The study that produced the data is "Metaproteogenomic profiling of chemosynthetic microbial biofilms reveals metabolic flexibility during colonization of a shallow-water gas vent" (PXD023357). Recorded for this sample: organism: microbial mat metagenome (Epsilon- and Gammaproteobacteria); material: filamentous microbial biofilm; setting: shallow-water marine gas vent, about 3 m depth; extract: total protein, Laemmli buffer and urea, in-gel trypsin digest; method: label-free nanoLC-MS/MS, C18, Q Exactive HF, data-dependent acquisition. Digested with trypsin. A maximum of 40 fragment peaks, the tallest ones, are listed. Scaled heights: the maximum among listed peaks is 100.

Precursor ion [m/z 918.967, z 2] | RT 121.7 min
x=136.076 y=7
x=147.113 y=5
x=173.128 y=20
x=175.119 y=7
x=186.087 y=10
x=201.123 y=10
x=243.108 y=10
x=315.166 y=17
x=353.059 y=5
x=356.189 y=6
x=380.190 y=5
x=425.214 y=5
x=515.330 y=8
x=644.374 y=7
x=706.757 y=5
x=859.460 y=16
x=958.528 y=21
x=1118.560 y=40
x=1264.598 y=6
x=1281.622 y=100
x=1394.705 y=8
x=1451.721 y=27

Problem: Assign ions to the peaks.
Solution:
y1 175.12
y4 515.33
y5 644.37
y7 859.46
y8 958.53
y9 1118.56
y10 1281.62
y11 1394.71
y12 1451.72
b2 201.12
b3 315.17
y10-NH3 1264.60
b5-H2O 425.21
a2 173.13
int(NA) 186.09
int(NAG) 243.11
int(NAGI) 356.19
Imm-Y 136.08

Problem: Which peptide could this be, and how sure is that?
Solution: TVNAGIYC[+57.0215]VNTELLNR
P(correct): 0.99

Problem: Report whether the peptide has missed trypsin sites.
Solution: No missed cleavages.

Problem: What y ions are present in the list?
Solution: y1, y4, y5, y7, y8, y9, y10, y11 and y12.